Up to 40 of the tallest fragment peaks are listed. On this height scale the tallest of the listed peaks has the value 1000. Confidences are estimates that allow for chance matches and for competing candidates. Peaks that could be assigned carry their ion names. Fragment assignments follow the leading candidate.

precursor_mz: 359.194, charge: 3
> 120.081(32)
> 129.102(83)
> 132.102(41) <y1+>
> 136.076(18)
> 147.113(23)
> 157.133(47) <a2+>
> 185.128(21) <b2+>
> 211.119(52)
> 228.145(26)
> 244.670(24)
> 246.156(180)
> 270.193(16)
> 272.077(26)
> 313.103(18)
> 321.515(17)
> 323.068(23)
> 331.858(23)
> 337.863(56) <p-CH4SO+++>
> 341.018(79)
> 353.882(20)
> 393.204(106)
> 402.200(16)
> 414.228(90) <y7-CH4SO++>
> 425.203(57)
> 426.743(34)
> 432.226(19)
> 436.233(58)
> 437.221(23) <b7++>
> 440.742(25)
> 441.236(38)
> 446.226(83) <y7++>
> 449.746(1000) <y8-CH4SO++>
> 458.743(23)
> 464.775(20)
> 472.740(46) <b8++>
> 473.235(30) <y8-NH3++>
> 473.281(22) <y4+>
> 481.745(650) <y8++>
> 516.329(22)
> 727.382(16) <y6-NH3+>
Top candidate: IAM[+15.9949]RDRNAL, 0.99
Modifications: oxidation on M3
Molecular formula: C43H78N16O14S
Theoretical neutral mass: 1074.5604 Da
Matched intensity: 66%
Bonds covered: 5 of 8
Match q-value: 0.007
Organism: Homo sapiens
Order not shown by the fragments: M3-D5, R6-N7

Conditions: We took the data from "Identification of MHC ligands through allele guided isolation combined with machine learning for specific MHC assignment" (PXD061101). Derived from Homo sapiens. Sample details: strain: LP-1; material: cell line MHC class I immunopeptides; extract: 50% acetonitrile C18 elution. Take into account that no protease digestion was applied to these peptides. Recorded with HCD fragmentation (instrument: Q Exactive).